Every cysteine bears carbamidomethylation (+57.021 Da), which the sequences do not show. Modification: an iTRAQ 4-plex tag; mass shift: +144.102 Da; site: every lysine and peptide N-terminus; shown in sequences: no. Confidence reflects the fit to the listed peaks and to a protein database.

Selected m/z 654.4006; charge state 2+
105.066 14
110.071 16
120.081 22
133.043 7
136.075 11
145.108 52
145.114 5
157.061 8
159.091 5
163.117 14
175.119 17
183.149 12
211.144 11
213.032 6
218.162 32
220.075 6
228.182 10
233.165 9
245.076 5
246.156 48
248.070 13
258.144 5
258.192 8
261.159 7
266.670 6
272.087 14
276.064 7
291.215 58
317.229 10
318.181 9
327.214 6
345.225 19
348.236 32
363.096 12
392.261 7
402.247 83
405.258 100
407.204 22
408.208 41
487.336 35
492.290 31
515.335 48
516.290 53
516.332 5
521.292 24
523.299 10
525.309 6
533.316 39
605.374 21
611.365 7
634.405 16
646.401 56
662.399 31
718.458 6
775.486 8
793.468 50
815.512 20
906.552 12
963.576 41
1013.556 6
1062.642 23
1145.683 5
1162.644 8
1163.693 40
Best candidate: TVGLFLQGGK (99%)
Modifications: only the fixed ones | Share of listed intensity explained: 66% | Bonds covered: 9 of 9 | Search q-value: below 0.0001 | Taxon: Mus musculus | Precursor neutral mass: 1306.787 Da
Assigned peaks: 120.081 (immonium F), 145.108 (whole tag), 218.162 (a(1)), 233.165 (int LF-CO), 246.156 (b(1)), 261.159 (int LF), 291.215 (y(1)), 317.229 (a(2)), 318.181 (int GLF), 327.214 (b(2)-H2O), 345.225 (b(2)), 348.236 (y(2)), 402.247 (b(3)), 405.258 (y(3)), 487.336 (a(4)), 515.335 (b(4)), 516.290 (y(4)-NH3), 533.316 (y(4)), 634.405 (a(5)), 646.401 (y(5)), 662.399 (b(5)), 775.486 (b(6)), 793.468 (y(6)), 906.552 (y(7)), 963.576 (y(8)), 1062.642 (y(9))

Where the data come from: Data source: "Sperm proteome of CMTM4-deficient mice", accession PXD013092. Origin (species): Mus musculus. Experimental condition: material: sperm; itraq mix: Cmtm4 knockout and wild type. Digested with trypsin. Tandem mass spectra were obtained on Q Exactive.